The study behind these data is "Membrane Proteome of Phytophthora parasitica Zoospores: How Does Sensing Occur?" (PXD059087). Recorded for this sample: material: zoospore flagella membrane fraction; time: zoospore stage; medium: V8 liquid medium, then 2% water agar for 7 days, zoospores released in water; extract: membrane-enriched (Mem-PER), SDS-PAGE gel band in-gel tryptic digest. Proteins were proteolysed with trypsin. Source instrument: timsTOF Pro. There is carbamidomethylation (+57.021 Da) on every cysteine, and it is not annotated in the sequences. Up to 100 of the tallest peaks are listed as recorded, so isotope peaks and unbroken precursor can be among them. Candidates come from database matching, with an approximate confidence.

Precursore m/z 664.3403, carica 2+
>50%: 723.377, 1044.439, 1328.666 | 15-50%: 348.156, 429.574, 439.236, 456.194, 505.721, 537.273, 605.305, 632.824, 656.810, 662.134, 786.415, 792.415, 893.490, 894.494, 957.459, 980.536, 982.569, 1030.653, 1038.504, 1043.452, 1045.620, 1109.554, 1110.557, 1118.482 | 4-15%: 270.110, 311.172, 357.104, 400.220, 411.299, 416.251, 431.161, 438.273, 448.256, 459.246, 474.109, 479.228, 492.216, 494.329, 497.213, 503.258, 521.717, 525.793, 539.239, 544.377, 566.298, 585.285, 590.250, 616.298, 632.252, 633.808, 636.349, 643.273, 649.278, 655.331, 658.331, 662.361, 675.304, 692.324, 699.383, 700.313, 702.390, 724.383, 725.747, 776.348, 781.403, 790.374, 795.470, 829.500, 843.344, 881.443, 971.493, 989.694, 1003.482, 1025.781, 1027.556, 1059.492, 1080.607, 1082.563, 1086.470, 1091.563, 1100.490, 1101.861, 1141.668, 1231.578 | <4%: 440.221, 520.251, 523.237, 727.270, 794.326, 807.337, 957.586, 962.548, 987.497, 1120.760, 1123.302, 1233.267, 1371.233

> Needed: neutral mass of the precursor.
Result 1326.666 Da; calc: (m/z − 1.00728) × 2.

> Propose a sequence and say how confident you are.
AFESGLSVQSFR, probability 0.99

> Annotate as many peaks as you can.
348.156 is b3, 492.216 is b5, 520.251 is y4-NH3, 537.273 is y4, 605.305 is b6, 636.349 is y5, 655.331 is p-H2O(2+), 692.324 is b7, 723.377 is y6, 724.383 is y6 iso1, 893.490 is y8, 980.536 is y9, 1091.563 is y10-H2O, 1109.554 is y10, 1110.557 is y10 iso1